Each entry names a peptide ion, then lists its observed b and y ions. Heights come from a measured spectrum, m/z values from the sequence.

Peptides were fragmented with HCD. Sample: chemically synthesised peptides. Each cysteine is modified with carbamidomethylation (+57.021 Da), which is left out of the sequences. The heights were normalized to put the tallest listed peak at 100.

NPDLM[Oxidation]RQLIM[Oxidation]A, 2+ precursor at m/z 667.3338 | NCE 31
212.103 [23%] [b2+]
237.090 [100%] [y2+]
327.130 [9%] [b3+]
350.174 [21%] [y3+]
374.213 [3%] [y6++]
436.208 [25%] [b7++]
440.214 [6%] [b4+]
492.750 [29%] [b8++]
549.292 [8%] [b9++]
587.249 [2%] [b5+]
591.317 [3%] [y5+]
610.312 [23%] [y10++]
622.810 [6%] [b10++]
743.350 [7%] [b6+]
747.418 [12%] [y6+]
871.409 [14%] [b7+]
894.454 [17%] [y7+]
984.493 [44%] [b8+]
1007.538 [22%] [y8+]
1097.577 [48%] [b9+]
1122.565 [15%] [y9+]

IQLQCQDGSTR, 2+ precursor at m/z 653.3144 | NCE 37
175.119 [16%] [y1+]
242.150 [100%] [b2+]
276.167 [6%] [y2+]
332.156 [1%] [y6++]
355.234 [10%] [b3+]
363.199 [5%] [y3+]
412.172 [2%] [y7++]
420.220 [83%] [y4+]
476.201 [1%] [y8++]
483.293 [1%] [b4+]
532.743 [1%] [y9++]
535.247 [20%] [y5+]
663.306 [22%] [y6+]
823.336 [74%] [y7+]
951.395 [53%] [y8+]
1030.462 [2%] [b9+]
1064.479 [99%] [y9+]
1192.537 [5%] [y10+]

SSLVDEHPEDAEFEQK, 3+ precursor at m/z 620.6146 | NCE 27
147.113 [2%] [y1+]
175.071 [21%] [b2+]
275.171 [5%] [y2+]
288.155 [10%] [b3+]
387.224 [2%] [b4+]
404.214 [1%] [y3+]
502.251 [1%] [b5+]
546.746 [6%] [y9++]
551.282 [3%] [y4+]
615.275 [14%] [y10++]
679.797 [12%] [y11++]
728.815 [2%] [b13++]
737.310 [65%] [y12++]
751.362 [3%] [y6+]
768.352 [1%] [b7+]
786.844 [100%] [y13++]
843.386 [65%] [y14++]
866.389 [2%] [y7+]
886.902 [10%] [y15++]
995.432 [1%] [y8+]
1092.484 [21%] [y9+]
1229.543 [1%] [y10+]
1473.613 [1%] [y12+]

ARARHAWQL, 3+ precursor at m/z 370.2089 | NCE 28
132.102 [51%] [y1+]
228.146 [4%] [b2+]
296.675 [21%] [b5++]
332.194 [57%] [b6++]
425.233 [100%] [b7++]
455.284 [8%] [b4+]
489.262 [79%] [b8++]
663.380 [2%] [b6+]
849.459 [2%] [b7+]

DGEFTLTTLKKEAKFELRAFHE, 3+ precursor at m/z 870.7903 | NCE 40
148.060 [17%] [y1+]
173.056 [64%] [b2+]
285.119 [45%] [y2+]
302.098 [100%] [b3+]
386.709 [4%] [y6++]
432.188 [6%] [y3+]
449.167 [11%] [b4+]
503.225 [7%] [y4+]
550.214 [7%] [b5+]
624.330 [5%] [y10++]
659.326 [11%] [y5+]
752.899 [6%] [y12++]
772.410 [39%] [y6+]
816.946 [11%] [y13++]
873.489 [8%] [y14++]
901.453 [24%] [y7+]
974.536 [11%] [y16++]
1048.521 [40%] [y8+]
1081.602 [5%] [y18++]
1176.616 [21%] [y9+]
1247.653 [30%] [y10+]
1376.696 [25%] [y11+]
1504.791 [15%] [y12+]

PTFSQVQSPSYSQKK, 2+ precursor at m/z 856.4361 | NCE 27
147.113 [9%] [y1+]
199.108 [9%] [b2+]
275.208 [7%] [y2+]
346.176 [11%] [b3+]
433.208 [22%] [b4+]
490.298 [28%] [y4+]
561.267 [40%] [b5+]
660.335 [73%] [b6+]
683.852 [13%] [y12++]
757.386 [72%] [y13++]
788.394 [59%] [b7+]
807.910 [33%] [y14++]
837.446 [89%] [y7+]
875.426 [29%] [b8+]
924.479 [100%] [y8+]
1052.537 [95%] [y9+]
1151.605 [81%] [y10+]
1279.664 [21%] [y11+]
1366.696 [32%] [y12+]

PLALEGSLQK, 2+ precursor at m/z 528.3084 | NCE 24
147.113 [6%] [y1+]
211.144 [46%] [b2+]
275.171 [3%] [y2+]
282.181 [30%] [b3+]
388.255 [1%] [y3+]
395.265 [12%] [b4+]
423.240 [1%] [y8++]
475.287 [2%] [y4+]
479.782 [3%] [y9++]
524.308 [13%] [b5+]
532.309 [22%] [y5+]
581.329 [1%] [b6+]
661.352 [26%] [y6+]
668.361 [3%] [b7+]
774.436 [27%] [y7+]
781.445 [2%] [b8+]
845.473 [100%] [y8+]
909.504 [5%] [b9+]
958.557 [20%] [y9+]

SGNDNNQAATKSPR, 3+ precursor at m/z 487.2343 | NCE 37
145.061 [14%] [b2+]
175.119 [8%] [y1+]
272.172 [17%] [y2+]
294.677 [6%] [y5++]
330.195 [8%] [y6++]
359.204 [32%] [y3+]
365.714 [10%] [y7++]
486.765 [11%] [y9++]
487.299 [100%] [y4+]
543.786 [5%] [y10++]
588.346 [25%] [y5+]
601.300 [5%] [y11++]
659.383 [34%] [y6+]
730.421 [44%] [y7+]
858.479 [9%] [y8+]
972.522 [3%] [y9+]

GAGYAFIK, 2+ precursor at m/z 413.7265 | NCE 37
129.066 [90%] [b2+]
147.113 [100%] [y1+]
186.087 [20%] [b3+]
260.197 [81%] [y2+]
407.265 [42%] [y3+]
478.302 [63%] [y4+]
641.366 [10%] [y5+]
698.387 [35%] [y6+]

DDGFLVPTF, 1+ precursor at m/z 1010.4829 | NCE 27
166.086 [9%] [y1+]
267.134 [19%] [y2+]
364.187 [100%] [y3+]
435.151 [22%] [b4+]
463.255 [23%] [y4+]
548.235 [90%] [b5+]
647.304 [66%] [b6+]
845.404 [7%] [b8+]

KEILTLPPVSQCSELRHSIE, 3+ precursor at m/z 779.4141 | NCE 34
148.060 [7%] [y1+]
258.145 [11%] [b2+]
261.145 [6%] [y2+]
321.172 [1%] [y5++]
348.177 [1%] [y3+]
349.726 [1%] [b6++]
371.229 [19%] [b3+]
377.714 [1%] [y6++]
398.252 [10%] [b7++]
446.779 [2%] [b8++]
484.313 [9%] [b4+]
485.235 [5%] [y4+]
485.751 [2%] [y8++]
496.313 [1%] [b9++]
565.767 [2%] [y9++]
585.361 [10%] [b5+]
629.796 [1%] [y10++]
641.337 [7%] [y5+]
673.312 [6%] [y11++]
698.445 [32%] [b6+]
722.846 [1%] [y12++]
754.421 [8%] [y6+]
771.372 [13%] [y13++]
795.497 [3%] [b7+]
819.899 [100%] [y14++]
876.441 [3%] [y15++]
883.463 [3%] [y7+]
926.503 [1%] [b16++]
926.965 [2%] [y16++]
970.495 [9%] [y8+]
983.507 [2%] [y17++]
991.619 [2%] [b9+]
1038.549 [1%] [b18++]
1040.049 [1%] [y18++]
1078.651 [1%] [b10+]
1130.526 [8%] [y9+]
1258.584 [3%] [y10+]
1345.616 [6%] [y11+]
1444.685 [1%] [y12+]

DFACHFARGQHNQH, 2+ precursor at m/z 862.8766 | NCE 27
156.077 [42%] [y1+]
398.178 [14%] [y3+]
535.237 [8%] [y4+]
616.295 [14%] [y10++]
631.229 [10%] [b5+]
696.310 [18%] [y11++]
721.313 [14%] [b12++]
731.829 [11%] [y12++]
778.298 [11%] [b6+]
785.342 [100%] [b13++]
805.363 [49%] [y13++]
947.455 [17%] [y8+]
1094.524 [13%] [y9+]
1190.516 [10%] [b10+]